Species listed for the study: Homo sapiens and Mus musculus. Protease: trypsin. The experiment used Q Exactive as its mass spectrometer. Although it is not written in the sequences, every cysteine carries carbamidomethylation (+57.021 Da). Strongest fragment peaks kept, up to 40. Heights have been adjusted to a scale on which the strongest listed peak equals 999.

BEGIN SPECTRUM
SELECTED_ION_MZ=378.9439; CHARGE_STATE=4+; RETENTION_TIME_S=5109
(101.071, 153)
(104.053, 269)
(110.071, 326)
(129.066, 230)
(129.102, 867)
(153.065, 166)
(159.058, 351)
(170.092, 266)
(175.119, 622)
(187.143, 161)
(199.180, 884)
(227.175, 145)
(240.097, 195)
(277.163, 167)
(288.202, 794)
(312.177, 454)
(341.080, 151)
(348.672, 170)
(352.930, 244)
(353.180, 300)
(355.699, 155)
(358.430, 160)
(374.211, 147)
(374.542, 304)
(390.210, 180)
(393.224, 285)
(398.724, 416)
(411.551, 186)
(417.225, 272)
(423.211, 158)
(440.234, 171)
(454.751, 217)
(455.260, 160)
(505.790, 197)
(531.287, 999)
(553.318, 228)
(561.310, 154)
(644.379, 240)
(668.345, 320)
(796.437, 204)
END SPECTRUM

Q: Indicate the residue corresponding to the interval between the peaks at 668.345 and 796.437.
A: Here the gap is 128.092, a match for lysine (K) with its residue mass of 128.095.

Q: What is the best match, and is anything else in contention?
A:
#1 NMEQTIKDLQHR, almost certain

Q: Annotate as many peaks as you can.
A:
| m/z | ion |
|---|---|
| 101.07 | imm Q |
| 104.05 | imm M |
| 110.07 | imm H |
| 175.12 | y1 |
| 277.16 | y4++ |
| 312.18 | y2 |
| 390.21 | y6-NH3++ |
| 398.72 | y6++ |
| 423.21 | b7++ |
| 440.23 | y3 |
| 455.26 | y7++ |
| 505.79 | y8++ |
| 553.32 | y4 |
| 561.31 | y9-NH3++ |
| 668.35 | y5 |
| 796.44 | y6 |

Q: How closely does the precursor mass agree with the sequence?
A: Error in ppm: -3.3 (calculated m/z 378.9451).

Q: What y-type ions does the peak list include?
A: y1, y2, y3, y4, y5, y6, y7 and y8.

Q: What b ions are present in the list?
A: b7.